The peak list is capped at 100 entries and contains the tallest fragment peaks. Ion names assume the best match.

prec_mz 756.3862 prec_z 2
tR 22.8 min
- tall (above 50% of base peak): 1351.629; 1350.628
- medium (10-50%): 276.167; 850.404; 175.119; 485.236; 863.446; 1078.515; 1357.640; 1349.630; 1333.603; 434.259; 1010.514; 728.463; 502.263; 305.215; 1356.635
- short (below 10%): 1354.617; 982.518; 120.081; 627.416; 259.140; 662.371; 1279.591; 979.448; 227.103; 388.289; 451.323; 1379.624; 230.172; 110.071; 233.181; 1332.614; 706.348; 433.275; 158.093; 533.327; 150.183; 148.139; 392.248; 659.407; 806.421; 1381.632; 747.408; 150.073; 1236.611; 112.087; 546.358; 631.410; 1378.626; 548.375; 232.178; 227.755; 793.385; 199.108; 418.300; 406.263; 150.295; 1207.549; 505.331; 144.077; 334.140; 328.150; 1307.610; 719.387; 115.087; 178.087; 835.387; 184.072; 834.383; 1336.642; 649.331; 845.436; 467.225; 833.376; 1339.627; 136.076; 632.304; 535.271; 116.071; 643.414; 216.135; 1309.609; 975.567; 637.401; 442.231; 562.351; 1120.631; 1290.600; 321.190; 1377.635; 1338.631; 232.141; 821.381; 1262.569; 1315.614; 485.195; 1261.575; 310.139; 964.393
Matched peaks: {"175.119": "y1 +R", "276.167": "y2 +T", "502.263": "y4 +PE", "649.331": "y5 +F", "706.348": "y6 +G", "793.385": "y7 +S", "850.404": "y8 +G", "979.448": "y9 +E", "1078.515": "y10 +V", "434.259": "b1 +(+304.21)-E", "533.327": "b2 +V", "662.371": "b3 +E", "719.387": "b4 +G", "806.421": "b5 +S", "863.446": "b6 +G", "1010.514": "b7 +F", "1236.611": "b9 +PE", "158.093": "y1-NH3", "259.140": "y2-NH3", "485.236": "y4-NH3", "632.304": "y5-NH3", "833.376": "y8-NH3", "845.436": "b6-H2O", "406.263": "a1", "505.331": "a2", "982.518": "a7", "310.139": "int PET-H2O", "328.150": "int PET", "112.087": "immonium R-NH3", "120.081": "immonium F", "305.215": "whole tag", "834.383": "y8-NH3 M+1", "835.387": "y8-NH3 M+2"}
Proposed peptide: (+304.21)-EVEGSGFPETR
Assignment confidence: 0.99
Not ruled out: none
PTMs: a TMTpro tag on the N-terminus; Theoretical neutral mass: 1510.7588 Da; Backbone bonds with an ion: 9 of 10; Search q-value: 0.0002; Protein: EH domain-binding protein 1-like protein 1 (EHBP1L1, Q8N3D4); Position in protein: 588-598; Protein's organism: Homo sapiens; Neutral mass: 1510.758 Da

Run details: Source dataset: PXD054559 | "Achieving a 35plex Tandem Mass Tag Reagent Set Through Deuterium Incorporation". The material is from Homo sapiens. Experimental condition: material: cells. Protein digestion was performed with trypsin. These are HCD spectra.